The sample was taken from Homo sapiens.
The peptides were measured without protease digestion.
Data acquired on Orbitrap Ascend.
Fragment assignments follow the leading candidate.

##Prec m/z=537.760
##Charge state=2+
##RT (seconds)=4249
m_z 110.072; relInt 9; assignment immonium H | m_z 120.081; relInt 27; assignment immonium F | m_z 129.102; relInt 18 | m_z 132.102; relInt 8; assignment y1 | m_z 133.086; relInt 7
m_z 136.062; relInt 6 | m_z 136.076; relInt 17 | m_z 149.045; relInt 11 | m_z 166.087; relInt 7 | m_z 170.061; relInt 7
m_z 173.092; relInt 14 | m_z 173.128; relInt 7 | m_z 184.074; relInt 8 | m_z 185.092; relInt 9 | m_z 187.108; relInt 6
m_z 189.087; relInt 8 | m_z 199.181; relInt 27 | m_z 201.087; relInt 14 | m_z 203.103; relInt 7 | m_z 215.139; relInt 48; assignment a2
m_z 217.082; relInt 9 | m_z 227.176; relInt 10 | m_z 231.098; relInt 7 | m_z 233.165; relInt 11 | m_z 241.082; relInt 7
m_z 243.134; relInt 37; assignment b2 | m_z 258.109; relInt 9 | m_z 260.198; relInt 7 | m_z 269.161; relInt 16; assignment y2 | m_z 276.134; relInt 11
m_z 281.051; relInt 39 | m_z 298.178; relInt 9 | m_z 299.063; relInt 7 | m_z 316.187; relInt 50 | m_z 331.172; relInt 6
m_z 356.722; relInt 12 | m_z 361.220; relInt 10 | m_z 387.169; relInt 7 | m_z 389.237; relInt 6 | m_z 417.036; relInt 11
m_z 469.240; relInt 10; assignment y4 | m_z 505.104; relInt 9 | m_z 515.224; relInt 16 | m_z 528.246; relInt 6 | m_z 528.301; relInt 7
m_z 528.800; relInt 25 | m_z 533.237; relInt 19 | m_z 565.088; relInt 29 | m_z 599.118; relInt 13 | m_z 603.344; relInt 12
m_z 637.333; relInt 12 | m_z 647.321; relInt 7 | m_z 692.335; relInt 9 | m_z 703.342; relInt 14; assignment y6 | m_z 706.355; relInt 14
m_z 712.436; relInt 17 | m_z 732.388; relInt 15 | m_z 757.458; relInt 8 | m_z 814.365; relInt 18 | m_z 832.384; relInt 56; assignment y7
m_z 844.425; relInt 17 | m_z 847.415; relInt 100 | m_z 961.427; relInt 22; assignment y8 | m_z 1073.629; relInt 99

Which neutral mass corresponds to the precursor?
The neutral mass is 1073.505 Da, from (m/z − 1.00728) × 2.

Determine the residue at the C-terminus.
Leucine or isoleucine, i.e. L/I.

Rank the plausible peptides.
IEESFAEHL
Reliability: 0.99
Probably co-isolated: LLDEEISRV [z=2] - 227.18 b2; 361.22 y3; 603.34 y5; 732.39 y6; 847.42 y7